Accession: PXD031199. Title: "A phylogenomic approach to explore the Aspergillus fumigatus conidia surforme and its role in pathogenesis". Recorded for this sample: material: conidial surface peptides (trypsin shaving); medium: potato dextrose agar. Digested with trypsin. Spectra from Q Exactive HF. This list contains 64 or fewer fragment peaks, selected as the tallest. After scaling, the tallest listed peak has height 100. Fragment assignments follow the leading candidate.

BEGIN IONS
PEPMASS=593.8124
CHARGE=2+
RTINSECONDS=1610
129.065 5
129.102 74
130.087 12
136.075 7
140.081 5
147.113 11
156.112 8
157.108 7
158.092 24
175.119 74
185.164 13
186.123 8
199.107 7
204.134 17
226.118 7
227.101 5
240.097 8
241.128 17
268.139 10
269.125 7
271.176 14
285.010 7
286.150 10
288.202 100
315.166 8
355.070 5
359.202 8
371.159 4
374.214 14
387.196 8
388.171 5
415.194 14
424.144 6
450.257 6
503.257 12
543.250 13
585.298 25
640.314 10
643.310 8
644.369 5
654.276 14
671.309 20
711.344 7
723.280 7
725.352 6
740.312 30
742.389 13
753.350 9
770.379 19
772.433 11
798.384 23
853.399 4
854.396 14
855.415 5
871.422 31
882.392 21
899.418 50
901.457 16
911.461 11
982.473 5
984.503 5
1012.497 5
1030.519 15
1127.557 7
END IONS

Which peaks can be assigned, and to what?
175.119 y1 +R, 288.202 y2 +I, 644.369 y5 +QVE, 772.433 y6 +Q, 901.457 y7 +E, 1030.519 y8 +E, 286.150 b2 +RE, 415.194 b3 +E, 543.250 b4 +Q, 671.309 b5 +Q, 770.379 b6 +V, 899.418 b7 +E, 1012.497 b8 +I, 157.108 y1-H2O, 158.092 y1-NH3, 271.176 y2-NH3, 268.139 b2-H2O, 269.125 b2-NH3, 654.276 b5-NH3, 753.350 b6-NH3, 882.392 b7-NH3, 387.196 a3, 643.310 a5, 871.422 a7, 984.503 a8, 585.298 parent-NH3²⁺

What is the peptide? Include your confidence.
1) REEQQVEIR | confident
Probable co-eluting peptide: IVKQENSAISAHEAAGR/3 at m/z 594.31, with 374.214 y4, 503.257 y5, 640.314 y6, 798.384 y8, 911.461 y9